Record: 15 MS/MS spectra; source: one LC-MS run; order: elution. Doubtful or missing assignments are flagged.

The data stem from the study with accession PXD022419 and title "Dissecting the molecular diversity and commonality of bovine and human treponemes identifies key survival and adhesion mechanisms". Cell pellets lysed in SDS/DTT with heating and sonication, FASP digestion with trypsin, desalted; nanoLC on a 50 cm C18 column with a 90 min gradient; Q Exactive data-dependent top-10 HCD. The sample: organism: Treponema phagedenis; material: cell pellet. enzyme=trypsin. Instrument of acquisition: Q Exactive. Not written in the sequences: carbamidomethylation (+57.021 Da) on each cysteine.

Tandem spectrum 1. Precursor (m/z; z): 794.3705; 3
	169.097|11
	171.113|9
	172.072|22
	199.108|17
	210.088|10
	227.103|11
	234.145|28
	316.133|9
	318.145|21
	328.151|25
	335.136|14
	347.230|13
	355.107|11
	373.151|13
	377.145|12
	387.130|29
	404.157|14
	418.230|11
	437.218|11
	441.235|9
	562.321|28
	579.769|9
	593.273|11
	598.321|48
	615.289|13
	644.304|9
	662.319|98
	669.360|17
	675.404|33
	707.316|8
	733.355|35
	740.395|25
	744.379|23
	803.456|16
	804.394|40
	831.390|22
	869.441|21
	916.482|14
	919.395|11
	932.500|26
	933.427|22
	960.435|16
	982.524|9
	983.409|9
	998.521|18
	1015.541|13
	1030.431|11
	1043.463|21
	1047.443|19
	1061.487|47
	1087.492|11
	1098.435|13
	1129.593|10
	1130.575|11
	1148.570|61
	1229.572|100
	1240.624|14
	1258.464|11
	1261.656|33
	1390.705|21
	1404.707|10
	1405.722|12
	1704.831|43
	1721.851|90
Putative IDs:
1. GNASGAGYTNDTAEFKM[Oxidation]SGGTISK as its M+1 isotope (uncertain, 55%)
What each peak is: [(172.07, "b2"), (234.15, "y2"), (347.23, "y3"), (562.32, "y6"), (933.43, "y17²⁺")]

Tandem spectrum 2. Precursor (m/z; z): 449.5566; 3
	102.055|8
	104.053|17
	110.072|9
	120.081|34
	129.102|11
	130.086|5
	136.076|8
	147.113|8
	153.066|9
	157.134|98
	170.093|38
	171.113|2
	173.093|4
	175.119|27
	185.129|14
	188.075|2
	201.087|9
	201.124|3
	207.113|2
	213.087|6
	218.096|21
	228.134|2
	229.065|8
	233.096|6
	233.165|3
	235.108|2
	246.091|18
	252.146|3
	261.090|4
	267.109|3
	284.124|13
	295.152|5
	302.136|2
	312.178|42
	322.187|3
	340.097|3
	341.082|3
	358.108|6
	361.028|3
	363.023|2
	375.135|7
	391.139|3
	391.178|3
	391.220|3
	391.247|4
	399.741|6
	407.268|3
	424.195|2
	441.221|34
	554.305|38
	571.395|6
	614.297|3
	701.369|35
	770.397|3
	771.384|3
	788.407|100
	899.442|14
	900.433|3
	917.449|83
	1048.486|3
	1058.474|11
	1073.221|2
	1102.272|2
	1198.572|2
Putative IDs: unidentified

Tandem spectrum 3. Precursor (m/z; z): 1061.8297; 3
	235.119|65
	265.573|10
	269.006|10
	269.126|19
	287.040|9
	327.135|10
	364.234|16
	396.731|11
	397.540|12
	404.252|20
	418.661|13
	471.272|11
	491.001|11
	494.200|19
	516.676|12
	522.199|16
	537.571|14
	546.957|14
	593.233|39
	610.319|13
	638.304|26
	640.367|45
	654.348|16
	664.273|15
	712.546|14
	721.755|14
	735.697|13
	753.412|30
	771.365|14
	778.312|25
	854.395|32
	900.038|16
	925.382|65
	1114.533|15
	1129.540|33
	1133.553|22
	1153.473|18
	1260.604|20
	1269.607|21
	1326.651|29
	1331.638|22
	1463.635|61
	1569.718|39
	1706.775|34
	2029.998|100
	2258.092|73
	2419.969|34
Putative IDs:
1. N[Deamidated]GDPHAANFPMPIIHNEGHTYDVSYSGLK as its M+1 isotope (probable, 90%)
Matched intensity: 60%
What each peak is: [(235.12, "internal PH"), (364.23, "internal IIH"), (404.25, "y4"), (494.20, "a5"), (522.20, "b5"), (593.23, "b6"), (638.30, "internal PHAANF"), (654.35, "y6"), (664.27, "b7"), (753.41, "y7"), (778.31, "b8"), (925.38, "b9"), (1114.53, "y10-H2O"), (1129.54, "y20²⁺"), (1153.47, "b11"), (1269.61, "y11"), (1326.65, "y12"), (1569.72, "y14"), (1706.78, "y15"), (2030.00, "y18"), (2258.09, "y20")]

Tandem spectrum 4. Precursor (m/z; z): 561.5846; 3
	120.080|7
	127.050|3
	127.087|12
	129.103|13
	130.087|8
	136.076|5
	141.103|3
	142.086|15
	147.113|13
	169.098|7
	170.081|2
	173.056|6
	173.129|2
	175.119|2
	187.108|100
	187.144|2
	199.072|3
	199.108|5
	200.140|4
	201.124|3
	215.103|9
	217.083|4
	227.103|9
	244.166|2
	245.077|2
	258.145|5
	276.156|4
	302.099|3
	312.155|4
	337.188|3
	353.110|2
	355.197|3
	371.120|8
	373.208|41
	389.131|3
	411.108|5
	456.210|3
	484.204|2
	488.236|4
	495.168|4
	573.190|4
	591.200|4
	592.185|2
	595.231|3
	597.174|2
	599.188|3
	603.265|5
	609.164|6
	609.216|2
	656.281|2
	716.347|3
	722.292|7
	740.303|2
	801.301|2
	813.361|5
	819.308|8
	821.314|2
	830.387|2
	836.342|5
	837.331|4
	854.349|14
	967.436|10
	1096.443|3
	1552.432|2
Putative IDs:
1. DVGDESILNIDDPEK + an aluminium ion in place of three protons (+23.958 Da) (site open) (probable, 90%)
What each peak is: [(129.10, "y1-H2O"), (130.09, "y1-NH3"), (147.11, "y1"), (173.13, "internal SI-CO"), (187.11, "y3²⁺"), (199.07, "internal ES-H2O"), (199.11, "internal PE-CO"), (201.12, "internal SI"), (215.10, "b2"), (217.08, "internal ES"), (227.10, "internal PE"), (258.15, "y2-H2O"), (276.16, "y2"), (355.20, "y3-H2O"), (373.21, "y3"), (411.11, "b4"), (488.24, "y4"), (603.27, "y5"), (716.35, "y6"), (813.36, "y7-NH3"), (830.39, "y7")]

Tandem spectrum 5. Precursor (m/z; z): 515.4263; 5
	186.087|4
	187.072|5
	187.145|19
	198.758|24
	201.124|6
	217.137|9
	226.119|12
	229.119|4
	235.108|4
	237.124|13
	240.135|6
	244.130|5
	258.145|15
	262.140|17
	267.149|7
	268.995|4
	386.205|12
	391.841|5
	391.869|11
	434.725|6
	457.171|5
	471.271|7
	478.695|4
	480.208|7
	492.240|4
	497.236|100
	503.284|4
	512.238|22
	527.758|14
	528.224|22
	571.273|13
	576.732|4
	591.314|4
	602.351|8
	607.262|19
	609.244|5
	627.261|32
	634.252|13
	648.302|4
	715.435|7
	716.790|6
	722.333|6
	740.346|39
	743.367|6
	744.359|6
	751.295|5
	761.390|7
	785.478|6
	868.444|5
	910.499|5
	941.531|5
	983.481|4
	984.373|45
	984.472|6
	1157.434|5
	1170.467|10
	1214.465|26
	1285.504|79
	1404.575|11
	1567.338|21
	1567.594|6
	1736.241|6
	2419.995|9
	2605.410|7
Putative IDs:
1. AGGADAELFNVSDFSADKLDSYDK, carrying a calcium ion in place of two protons (+37.947 Da) at an undetermined site (probable, 90%)
What each peak is: [(186.09, "b3"), (244.13, "y2-H2O"), (262.14, "y2"), (434.73, "y7²⁺"), (492.24, "y8²⁺"), (512.24, "y4"), (527.76, "y9²⁺"), (571.27, "y10²⁺"), (609.24, "y5-H2O"), (627.26, "y5"), (722.33, "y6-H2O"), (740.35, "y6"), (868.44, "y7"), (983.48, "y8"), (984.37, "b10"), (1170.47, "b12"), (1285.50, "b13")]

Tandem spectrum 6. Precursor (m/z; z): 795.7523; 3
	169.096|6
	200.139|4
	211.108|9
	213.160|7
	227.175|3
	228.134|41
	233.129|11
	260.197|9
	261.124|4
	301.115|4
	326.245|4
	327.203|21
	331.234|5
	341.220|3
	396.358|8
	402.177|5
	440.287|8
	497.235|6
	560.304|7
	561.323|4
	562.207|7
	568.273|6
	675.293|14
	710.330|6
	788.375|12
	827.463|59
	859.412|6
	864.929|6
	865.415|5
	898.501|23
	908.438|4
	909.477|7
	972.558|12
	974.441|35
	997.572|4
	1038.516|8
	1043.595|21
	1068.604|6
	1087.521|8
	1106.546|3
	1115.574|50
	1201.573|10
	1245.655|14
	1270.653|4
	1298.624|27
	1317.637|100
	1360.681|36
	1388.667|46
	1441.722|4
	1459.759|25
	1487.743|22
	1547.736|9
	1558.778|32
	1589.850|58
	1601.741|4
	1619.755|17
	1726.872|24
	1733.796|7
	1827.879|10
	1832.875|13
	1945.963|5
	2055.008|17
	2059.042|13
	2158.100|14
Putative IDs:
1. VQVLIVNPVDSDAVAPAVNDAIK, carrying a calcium ion in place of two protons (+37.947 Da) at an undetermined site (probable, 90%)
What each peak is: [(169.10, "internal AP"), (200.14, "a2"), (211.11, "b2-NH3"), (213.16, "internal VL"), (227.18, "internal LI"), (228.13, "b2"), (260.20, "y2"), (301.12, "internal NDA"), (326.25, "internal VLI"), (327.20, "b3"), (331.23, "y3"), (341.22, "internal QVL"), (440.29, "b4"), (497.24, "internal PAVND"), (560.30, "y5"), (568.27, "internal PAVNDA"), (827.46, "y8"), (898.50, "y9"), (997.57, "y10"), (1068.60, "y11"), (1115.57, "b10"), (1317.64, "b12"), (1360.68, "a13"), (1388.67, "b13"), (1487.74, "b14"), (1558.78, "b15"), (1601.74, "y16-H2O"), (1619.76, "y16"), (1726.87, "b17"), (1733.80, "y17"), (1832.88, "y18"), (1945.96, "y19"), (2055.01, "b20"), (2059.04, "y20"), (2158.10, "y21")]

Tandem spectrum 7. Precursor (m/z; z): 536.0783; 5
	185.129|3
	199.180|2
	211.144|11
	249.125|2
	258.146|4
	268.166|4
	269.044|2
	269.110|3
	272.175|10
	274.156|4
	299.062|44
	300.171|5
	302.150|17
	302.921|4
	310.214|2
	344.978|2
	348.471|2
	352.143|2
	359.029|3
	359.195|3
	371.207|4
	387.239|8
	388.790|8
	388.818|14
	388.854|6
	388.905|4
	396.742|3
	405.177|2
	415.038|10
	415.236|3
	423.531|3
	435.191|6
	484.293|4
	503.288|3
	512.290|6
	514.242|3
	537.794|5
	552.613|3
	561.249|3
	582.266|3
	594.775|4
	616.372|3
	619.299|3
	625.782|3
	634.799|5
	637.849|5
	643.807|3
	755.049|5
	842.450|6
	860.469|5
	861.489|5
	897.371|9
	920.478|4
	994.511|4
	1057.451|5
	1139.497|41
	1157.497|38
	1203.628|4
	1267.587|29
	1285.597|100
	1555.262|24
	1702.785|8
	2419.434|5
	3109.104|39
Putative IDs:
1. IPGFPIVLHGSSSVPIEYVQEIEK with a calcium ion in place of two protons (+37.947 Da); the site is not settled (uncertain, 40%)
What each peak is: [(211.14, "b2"), (258.15, "y2-H2O"), (268.17, "b3"), (302.15, "internal PGF"), (310.21, "internal PIV"), (387.24, "a4"), (415.24, "b4"), (484.29, "a5"), (512.29, "b5"), (594.78, "y9²⁺"), (634.80, "y10-NH3²⁺"), (637.85, "b13-H2O²⁺"), (1057.45, "y8-H2O"), (1267.59, "y10-H2O"), (1285.60, "y10"), (1702.79, "y15")]

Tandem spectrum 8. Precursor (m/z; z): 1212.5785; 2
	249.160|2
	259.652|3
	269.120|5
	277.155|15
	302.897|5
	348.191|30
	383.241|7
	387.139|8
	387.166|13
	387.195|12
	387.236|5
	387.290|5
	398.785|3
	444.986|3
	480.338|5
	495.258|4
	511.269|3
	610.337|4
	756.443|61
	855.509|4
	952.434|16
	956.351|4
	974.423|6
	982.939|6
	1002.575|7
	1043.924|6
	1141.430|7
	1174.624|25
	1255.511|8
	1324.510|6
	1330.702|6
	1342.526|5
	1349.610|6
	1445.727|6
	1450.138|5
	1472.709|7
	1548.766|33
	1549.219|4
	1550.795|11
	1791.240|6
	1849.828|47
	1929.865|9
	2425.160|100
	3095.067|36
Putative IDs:
1. LYAINPEAGFFGVAPGTSDFSNK + a sodium ion in place of a proton (+21.982 Da) (site open) (uncertain, 40%)
What each peak is: [(249.16, "a2"), (277.16, "b2"), (348.19, "b3"), (495.26, "y4"), (952.43, "y9"), (1472.71, "b14"), (1849.83, "y18"), (1929.87, "b19")]

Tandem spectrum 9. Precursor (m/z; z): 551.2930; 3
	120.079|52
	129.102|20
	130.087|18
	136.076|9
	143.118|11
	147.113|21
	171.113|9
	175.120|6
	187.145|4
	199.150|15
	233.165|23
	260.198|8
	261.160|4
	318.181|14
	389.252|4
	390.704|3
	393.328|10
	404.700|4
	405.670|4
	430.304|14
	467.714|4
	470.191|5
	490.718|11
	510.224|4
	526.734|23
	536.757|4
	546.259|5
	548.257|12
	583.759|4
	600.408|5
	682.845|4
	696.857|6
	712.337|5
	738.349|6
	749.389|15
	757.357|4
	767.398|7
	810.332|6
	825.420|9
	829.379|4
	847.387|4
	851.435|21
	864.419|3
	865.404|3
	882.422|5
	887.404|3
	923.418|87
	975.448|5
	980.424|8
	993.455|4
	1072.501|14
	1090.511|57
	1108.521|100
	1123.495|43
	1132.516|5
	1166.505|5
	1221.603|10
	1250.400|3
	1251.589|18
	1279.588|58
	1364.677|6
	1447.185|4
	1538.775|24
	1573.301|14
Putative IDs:
1. IFGILPEDEAVGLIK and a calcium ion in place of two protons (+37.947 Da), position not fixed by the fragments (probable, 90%)
What each peak is: [(120.08, "F immonium"), (129.10, "y1-H2O"), (130.09, "y1-NH3"), (143.12, "internal GI-CO"), (147.11, "y1"), (171.11, "internal GI"), (187.15, "y3²⁺"), (233.17, "a2"), (260.20, "y2"), (261.16, "b2"), (318.18, "b3"), (430.30, "y4"), (600.41, "y6"), (749.39, "y7-H2O"), (767.40, "y7"), (864.42, "y8-H2O"), (865.40, "y8-NH3"), (882.42, "y8"), (993.46, "y9-H2O"), (1090.51, "y10-H2O"), (1108.52, "y10"), (1123.50, "b10"), (1221.60, "y11"), (1251.59, "a12"), (1279.59, "b12"), (1538.78, "y14")]

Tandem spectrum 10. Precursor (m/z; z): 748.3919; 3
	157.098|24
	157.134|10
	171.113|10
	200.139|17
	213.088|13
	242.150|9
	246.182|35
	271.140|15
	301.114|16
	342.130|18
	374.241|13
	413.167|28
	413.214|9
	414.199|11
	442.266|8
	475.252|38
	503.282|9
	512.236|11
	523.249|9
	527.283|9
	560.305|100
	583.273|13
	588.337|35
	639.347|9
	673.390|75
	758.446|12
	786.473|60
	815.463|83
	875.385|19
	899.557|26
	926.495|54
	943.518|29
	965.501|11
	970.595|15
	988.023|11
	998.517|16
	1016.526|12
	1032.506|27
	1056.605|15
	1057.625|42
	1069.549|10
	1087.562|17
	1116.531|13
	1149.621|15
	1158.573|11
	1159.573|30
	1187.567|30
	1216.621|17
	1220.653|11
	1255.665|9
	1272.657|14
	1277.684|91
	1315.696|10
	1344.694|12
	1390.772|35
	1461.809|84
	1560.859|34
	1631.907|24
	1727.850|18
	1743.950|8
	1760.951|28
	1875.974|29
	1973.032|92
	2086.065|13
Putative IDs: no peptide assigned

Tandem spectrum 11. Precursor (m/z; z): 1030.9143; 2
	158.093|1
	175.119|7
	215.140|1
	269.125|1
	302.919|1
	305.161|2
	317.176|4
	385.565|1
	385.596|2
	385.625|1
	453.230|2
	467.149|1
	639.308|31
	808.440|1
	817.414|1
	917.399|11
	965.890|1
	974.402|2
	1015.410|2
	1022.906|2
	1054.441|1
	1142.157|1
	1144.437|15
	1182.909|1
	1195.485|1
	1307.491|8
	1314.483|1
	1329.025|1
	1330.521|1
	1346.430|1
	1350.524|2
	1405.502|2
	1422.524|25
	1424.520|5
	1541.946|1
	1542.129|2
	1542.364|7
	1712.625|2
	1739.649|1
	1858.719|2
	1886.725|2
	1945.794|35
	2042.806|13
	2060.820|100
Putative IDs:
1. DSAGNWVNYDYDWMFR plus a sodium ion in place of a proton (+21.982 Da), site not determined (probable, 90%)
What each peak is: [(158.09, "y1-NH3"), (175.12, "y1"), (305.16, "y2-NH3"), (453.23, "y3"), (467.15, "b5"), (639.31, "y4"), (917.40, "y6"), (1015.41, "y7-NH3"), (1144.44, "b10"), (1195.49, "y8"), (1307.49, "b11"), (1405.50, "b12-NH3"), (1422.52, "b12"), (1739.65, "b14"), (1858.72, "a15"), (1886.73, "b15"), (2060.82, "precursor")]

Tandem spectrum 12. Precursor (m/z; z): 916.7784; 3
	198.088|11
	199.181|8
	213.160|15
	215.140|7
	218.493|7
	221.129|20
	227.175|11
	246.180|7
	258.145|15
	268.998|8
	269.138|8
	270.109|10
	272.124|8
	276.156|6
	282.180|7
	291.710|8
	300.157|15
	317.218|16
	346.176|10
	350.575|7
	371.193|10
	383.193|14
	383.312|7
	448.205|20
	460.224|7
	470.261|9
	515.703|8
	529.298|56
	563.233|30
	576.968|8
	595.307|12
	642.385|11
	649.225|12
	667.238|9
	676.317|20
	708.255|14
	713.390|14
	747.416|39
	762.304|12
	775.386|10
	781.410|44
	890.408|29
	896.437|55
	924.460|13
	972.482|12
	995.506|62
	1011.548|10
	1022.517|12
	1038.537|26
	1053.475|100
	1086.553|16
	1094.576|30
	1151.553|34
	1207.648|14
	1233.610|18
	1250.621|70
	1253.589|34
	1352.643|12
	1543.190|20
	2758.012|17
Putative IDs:
1. LLVGSQN[Deamidated]GTTNFYVTVYDVLDGDEK (probable, 90%)
Matched intensity: 30%
What each peak is: [(199.18, "a2"), (227.18, "b2"), (258.15, "y2-H2O"), (276.16, "y2"), (448.21, "y4"), (563.23, "y5"), (676.32, "y6"), (713.39, "b7"), (775.39, "y7"), (890.41, "y8"), (1053.48, "y9"), (1086.55, "b11"), (1233.61, "b12"), (1253.59, "y11"), (1352.64, "y12")]

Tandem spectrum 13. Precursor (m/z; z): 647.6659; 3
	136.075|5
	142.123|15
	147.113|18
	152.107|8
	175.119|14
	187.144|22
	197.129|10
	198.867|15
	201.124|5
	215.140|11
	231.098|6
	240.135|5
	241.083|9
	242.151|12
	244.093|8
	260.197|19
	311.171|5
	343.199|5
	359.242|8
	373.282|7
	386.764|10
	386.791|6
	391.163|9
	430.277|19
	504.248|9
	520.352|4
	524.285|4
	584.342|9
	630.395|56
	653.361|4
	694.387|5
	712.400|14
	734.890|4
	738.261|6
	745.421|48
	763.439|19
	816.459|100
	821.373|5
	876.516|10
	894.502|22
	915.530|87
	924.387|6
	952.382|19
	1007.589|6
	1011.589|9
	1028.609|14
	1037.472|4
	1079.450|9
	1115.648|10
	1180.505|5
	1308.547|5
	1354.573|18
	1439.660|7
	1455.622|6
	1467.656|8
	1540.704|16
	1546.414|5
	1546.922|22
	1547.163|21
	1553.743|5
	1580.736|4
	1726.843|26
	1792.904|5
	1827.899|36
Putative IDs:
1. LTEEEAQELIDQFIIK and a sodium ion in place of a proton (+21.982 Da), position not fixed by the fragments (probable, 90%)
What each peak is: [(147.11, "y1"), (187.14, "y3²⁺"), (197.13, "b2-H2O"), (215.14, "b2"), (260.20, "y2"), (373.28, "y3"), (391.16, "internal DQF"), (504.25, "internal IDQF"), (520.35, "y4"), (734.89, "y12²⁺"), (745.42, "y6-H2O"), (763.44, "y6"), (876.52, "y7"), (952.38, "b8"), (1726.84, "y14"), (1827.90, "y15")]

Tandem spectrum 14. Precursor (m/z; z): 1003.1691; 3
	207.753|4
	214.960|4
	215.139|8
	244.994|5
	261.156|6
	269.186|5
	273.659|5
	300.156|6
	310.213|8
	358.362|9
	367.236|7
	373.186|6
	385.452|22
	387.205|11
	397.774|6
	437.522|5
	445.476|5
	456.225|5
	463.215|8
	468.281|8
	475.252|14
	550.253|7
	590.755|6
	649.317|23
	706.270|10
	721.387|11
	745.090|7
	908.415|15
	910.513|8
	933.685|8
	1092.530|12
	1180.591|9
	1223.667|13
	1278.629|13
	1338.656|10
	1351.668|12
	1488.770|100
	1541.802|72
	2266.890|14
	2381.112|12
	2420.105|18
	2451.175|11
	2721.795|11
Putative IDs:
1. M[Oxidation]KN[Deamidated]GEEPQFTLNIPLVSAIMQSVSNDK (probable, 85%)
Matched intensity: 36%
What each peak is: [(310.21, "internal PLV"), (373.19, "internal PQF"), (463.22, "y4"), (468.28, "internal PLVSA"), (649.32, "y6"), (706.27, "b6"), (908.42, "y8"), (1092.53, "y10"), (1278.63, "y12"), (1488.77, "y14")]

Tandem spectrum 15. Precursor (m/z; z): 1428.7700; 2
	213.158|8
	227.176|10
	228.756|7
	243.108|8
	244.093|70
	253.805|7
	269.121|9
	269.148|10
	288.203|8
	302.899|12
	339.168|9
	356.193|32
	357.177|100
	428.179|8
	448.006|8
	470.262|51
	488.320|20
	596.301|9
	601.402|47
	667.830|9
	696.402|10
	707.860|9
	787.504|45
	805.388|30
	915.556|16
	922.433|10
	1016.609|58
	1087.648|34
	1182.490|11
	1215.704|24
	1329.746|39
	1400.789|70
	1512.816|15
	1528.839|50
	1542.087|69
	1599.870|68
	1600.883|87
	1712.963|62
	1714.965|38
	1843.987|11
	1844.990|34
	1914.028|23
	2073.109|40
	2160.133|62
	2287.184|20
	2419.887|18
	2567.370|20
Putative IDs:
1. N[Deamidated]QILVQSGTAMLAQANQATQSVLSLLR (favoured, 80%)
2. NQ[Deamidated]ILVQSGTAMLAQANQATQSVLSLLR (outside chance, 15%)
The doubt is over which residue is modified.
What each peak is (top candidate): [(213.16, "internal LV"), (227.18, "internal IL"), (243.11, "internal NQ"), (244.09, "b2"), (288.20, "y2"), (339.17, "b3-H2O"), (357.18, "b3"), (470.26, "b4"), (488.32, "y4"), (601.40, "y5"), (787.50, "y7"), (915.56, "y8"), (1016.61, "y9"), (1087.65, "y10"), (1215.70, "y11"), (1329.75, "y12"), (1400.79, "y13"), (1528.84, "y14"), (1599.87, "y15"), (1600.88, "y15 isotope"), (1712.96, "y16"), (1843.99, "y17"), (2073.11, "y20"), (2160.13, "y21")]